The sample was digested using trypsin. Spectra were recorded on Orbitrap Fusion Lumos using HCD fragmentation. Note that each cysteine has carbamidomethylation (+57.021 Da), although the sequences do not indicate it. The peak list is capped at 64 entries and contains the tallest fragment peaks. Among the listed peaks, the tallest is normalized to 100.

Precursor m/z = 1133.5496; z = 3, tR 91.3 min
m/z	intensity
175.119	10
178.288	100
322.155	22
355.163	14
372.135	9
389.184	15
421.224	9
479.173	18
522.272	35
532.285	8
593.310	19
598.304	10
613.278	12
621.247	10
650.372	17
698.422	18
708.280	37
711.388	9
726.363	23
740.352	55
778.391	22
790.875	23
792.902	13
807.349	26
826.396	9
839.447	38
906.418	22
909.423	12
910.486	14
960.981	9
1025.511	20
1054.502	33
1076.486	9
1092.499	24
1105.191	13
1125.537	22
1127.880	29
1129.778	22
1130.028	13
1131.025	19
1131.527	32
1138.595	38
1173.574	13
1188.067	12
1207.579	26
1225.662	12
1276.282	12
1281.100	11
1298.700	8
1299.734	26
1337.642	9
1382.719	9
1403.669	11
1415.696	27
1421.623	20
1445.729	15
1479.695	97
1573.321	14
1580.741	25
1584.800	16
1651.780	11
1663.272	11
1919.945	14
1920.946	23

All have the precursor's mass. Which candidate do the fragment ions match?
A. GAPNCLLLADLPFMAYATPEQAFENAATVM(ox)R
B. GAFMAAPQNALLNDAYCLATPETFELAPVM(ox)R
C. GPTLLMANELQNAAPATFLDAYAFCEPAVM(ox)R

Answer: A, GAPNCLLLADLPFMAYATPEQAFENAATVM(ox)R.

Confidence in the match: confident, 99%
Peak identities: y13 at 1479.695, y13^2+ at 740.352, b11 at 1138.595, b8 at 839.447, y4 at 522.272, y9 at 1054.502, y20^2+ iso1 at 1131.527, p-NH3^3+ at 1127.880, y13-CH4SO at 1415.696, y14 at 1580.741, b18 iso1 at 1920.946, y14^2+ at 790.875, b7 at 726.363, y7 at 778.391, y2 at 322.155, y10 at 1125.537, b10 at 1025.511, y5 at 593.310, y20^2+ at 1131.025, b15 at 1584.800, b18 at 1919.945, int(PEQ) at 355.163, b9 at 910.486, b6 at 613.278, y15 at 1651.780, int(PNCLL) at 598.304, y1 at 175.119, int(PNCLLL) at 711.388, b13 at 1382.719, y3 at 421.224, y15^2+ at 826.396, int(PNC) at 372.135